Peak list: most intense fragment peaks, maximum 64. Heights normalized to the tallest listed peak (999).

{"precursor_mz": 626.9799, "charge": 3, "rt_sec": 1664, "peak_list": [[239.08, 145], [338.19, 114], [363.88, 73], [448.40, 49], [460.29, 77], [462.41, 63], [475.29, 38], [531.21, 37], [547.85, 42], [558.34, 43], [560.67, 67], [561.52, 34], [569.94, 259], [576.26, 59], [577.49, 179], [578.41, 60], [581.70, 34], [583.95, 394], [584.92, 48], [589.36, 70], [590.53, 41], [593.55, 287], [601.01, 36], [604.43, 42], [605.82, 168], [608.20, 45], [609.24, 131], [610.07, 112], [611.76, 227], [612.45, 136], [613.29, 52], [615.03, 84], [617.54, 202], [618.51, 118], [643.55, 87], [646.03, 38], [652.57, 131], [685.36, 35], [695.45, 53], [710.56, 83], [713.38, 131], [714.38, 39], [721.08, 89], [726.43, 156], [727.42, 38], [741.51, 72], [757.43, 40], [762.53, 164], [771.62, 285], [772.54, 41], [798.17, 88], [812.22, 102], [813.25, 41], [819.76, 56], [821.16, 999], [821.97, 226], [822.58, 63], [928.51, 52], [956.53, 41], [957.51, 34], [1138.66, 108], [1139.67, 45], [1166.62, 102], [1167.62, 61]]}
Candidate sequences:
- THVTHHPIS(fo)DHEATLR | 45%
- THVTHHPLS(fo)DHEATLR | 45%
Precursor neutral mass: 1877.918 Da
Peak assignments for the leading candidate:
239.08,b2
338.19,b3
363.88,y6^2+
460.29,y4
462.41,b8^2+
558.34,b5-H2O
576.26,b5
577.49,b10^2+
583.95,y10^2+
589.36,y5
593.55,y15^3+
643.55,y11-H2O^2+
646.03,b11^2+
652.57,y11^2+
685.36,a6
695.45,b6-H2O
710.56,b12^2+
713.38,b6
714.38,b6 13C
721.08,y12^2+
726.43,y6
727.42,y6 13C
762.53,y13-H2O^2+
771.62,y13^2+
821.16,y14^2+
956.53,y8
1166.62,y10
1167.62,y10 13C

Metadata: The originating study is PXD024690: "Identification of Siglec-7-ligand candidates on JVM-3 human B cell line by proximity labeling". The sample was prepared from Homo sapiens. Sample conditions: strain: JVM-3; material: cells; treatment: Siglec-7-Fc bait; extract: streptavidin pull-down of proximity-biotinylated proteins. The enzyme used for digestion was trypsin. Instrument: LTQ Orbitrap Elite (fragmentation by CID). Fragment masses are of low resolution, good to about 0.5 m/z.